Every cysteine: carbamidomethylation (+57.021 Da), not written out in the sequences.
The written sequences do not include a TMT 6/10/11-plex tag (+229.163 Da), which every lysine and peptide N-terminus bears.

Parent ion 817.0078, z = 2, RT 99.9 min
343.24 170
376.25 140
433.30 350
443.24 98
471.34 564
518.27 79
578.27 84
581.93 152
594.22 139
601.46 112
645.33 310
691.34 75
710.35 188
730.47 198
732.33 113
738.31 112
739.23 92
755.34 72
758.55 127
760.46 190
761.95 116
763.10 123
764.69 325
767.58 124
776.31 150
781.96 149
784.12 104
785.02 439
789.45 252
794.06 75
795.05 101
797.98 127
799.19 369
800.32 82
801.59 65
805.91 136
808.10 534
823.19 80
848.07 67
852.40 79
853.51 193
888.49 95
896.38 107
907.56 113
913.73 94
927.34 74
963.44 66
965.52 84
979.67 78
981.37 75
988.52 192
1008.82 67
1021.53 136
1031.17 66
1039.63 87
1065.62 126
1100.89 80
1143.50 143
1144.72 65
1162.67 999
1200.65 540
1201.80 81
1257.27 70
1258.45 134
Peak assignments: 376.25 (y1), 433.30 (y2), 645.33 (y4), 758.55 (y5), 1065.62 (y8), 1162.67 (y9), 581.93 (y9(2+)), 343.24 (b1), 471.34 (b2), 988.52 (b7), 1200.65 (b9), 853.51 (y6-H2O), 443.24 (a2), 808.10 (precursor-H2O(2+)), 1201.80 (b9 isotope)
Possible sequences: {"LQPPPLLPDGK": 0.99}
Calculated monoisotopic mass: 1632.0016 Da; Intensity explained: 43%; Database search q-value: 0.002; Protein: Coiled-coil domain-containing protein 9B (CCDC9B, Q6ZUT6); Position in protein: 299-309; Observed mass: 1632.001 Da

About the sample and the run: The sample was taken from Homo sapiens. Enzyme used for proteolysis: trypsin. Instrument and fragmentation method: Orbitrap Fusion Lumos, CID. Expect fragment mass errors of up to 0.5 m/z.